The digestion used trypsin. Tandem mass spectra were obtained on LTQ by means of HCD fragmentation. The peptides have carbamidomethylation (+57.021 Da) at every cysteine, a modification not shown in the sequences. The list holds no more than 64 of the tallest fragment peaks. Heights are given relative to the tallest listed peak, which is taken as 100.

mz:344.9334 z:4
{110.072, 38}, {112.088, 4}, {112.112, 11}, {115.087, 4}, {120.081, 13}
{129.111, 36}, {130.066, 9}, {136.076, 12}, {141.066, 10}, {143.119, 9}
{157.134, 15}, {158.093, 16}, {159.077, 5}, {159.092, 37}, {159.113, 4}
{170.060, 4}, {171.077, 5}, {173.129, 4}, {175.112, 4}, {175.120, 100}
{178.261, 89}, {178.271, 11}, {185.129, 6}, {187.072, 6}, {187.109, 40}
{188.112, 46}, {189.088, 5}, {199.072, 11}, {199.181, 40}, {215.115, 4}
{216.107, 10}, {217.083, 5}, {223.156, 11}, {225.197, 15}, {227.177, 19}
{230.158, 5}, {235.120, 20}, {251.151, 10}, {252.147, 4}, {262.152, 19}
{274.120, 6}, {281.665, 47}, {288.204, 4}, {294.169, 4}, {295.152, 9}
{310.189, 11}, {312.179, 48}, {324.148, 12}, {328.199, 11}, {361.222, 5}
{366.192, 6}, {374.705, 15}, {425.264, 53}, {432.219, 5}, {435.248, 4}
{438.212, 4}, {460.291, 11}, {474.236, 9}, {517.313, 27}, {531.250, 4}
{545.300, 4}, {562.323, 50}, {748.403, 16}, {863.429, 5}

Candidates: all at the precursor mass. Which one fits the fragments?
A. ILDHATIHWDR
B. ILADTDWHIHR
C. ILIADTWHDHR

Answer B: ILADTDWHIHR. Matching b and y ions: 2 for A, 11 for B and 3 for C.

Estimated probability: 0.99
Interpreted peaks:
175.120 y1
425.264 y3
562.323 y4
312.179 y2
281.665 y4++
188.112 y4+++
199.181 a2
110.072 imm(H)
159.092 imm(W)
227.177 b2
748.403 y5
158.093 y1-NH3
157.134 int(LA-CO)
374.705 y5++
324.148 int(WH)
223.156 int(HI-CO)
199.072 int(DT-H2O)
251.151 int(HI)
295.152 y2-NH3
366.192 y5-NH3++
187.072 int(AD)
185.129 int(LA)
432.219 y6++
863.429 y6
159.077 int(AD-CO)
189.088 int(DT-CO)
217.083 int(DT)
545.300 y4-NH3
294.169 y2-H2O
531.250 y8-H2O++
112.088 imm(R-NH3)